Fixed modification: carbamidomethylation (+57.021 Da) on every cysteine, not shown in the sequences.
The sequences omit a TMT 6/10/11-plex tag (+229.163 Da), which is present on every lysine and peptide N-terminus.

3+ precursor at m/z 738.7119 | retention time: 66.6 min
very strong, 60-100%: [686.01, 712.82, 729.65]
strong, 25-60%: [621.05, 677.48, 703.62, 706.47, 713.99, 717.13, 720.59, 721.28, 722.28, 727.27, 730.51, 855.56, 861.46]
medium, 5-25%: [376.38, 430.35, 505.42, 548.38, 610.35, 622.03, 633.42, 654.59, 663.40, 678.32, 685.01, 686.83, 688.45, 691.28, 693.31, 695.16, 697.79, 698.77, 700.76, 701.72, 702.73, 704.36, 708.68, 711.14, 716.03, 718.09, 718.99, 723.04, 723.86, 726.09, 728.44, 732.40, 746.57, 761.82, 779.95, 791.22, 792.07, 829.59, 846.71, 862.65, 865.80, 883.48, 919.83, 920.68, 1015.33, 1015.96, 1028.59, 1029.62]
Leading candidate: NEHCIENNIDLQEK (99%)
Modified residues: only the fixed ones | Mass error: -0.6 ppm | Explained intensity: 19% | Cleavages seen: 8 of 13 | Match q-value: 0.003 | Source protein: Isoform 2 of R3H domain-containing protein 1 (R3HDM1, Q15032-2) | Location: 46-59 | Organism: Homo sapiens | Neutral mass: 2213.114 Da | Residues the ladder does not order: N1-H3, C4-I5, E6-N8
Labelled peaks:
| m/z | ion |
|---|---|
| 376.38 | y1 |
| 505.42 | y2 |
| 610.35 | b3 |
| 621.05 | b8++ |
| 633.42 | y3 |
| 677.48 | b9++ |
| 746.57 | y4 |
| 855.56 | b12++ |
| 861.46 | y5 |
| 862.65 | y5 isotope |
| 883.48 | b5 |

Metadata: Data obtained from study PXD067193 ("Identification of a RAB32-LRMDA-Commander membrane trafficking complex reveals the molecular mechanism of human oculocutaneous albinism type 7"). Sample: Homo sapiens. Digestion of the proteins employed trypsin. Fragmentation was carried out by CID. MS2 resolution: low (0.5 m/z tolerance).